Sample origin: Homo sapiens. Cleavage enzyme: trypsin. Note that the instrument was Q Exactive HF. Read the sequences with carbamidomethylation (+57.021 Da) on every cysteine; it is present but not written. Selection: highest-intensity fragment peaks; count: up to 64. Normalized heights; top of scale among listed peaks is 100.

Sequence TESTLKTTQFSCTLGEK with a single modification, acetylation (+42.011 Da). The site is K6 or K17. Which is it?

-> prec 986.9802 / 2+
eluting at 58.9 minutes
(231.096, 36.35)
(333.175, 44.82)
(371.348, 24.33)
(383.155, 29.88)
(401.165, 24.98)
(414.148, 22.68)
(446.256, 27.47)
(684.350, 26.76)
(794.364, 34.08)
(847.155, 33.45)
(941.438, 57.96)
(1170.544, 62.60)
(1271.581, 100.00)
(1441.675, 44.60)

The ions y8 at 941.438, y10 at 1170.544 and y11 at 1271.581 fit K6 and not K17. The modification is placed on K6, which gives TESTLK(+42.01)TTQFSCTLGEK.

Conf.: 99%
Marked peaks: 333.175 -> y3 +GEK, 446.256 -> y4 +L, 794.364 -> y7 +SCT, 941.438 -> y8 +F, 1170.544 -> y10 +TQ, 1271.581 -> y11 +T, 1441.675 -> y12 +K(+42.01), 231.096 -> b2 +TE, 401.165 -> b4-H2O, 684.350 -> b6-H2O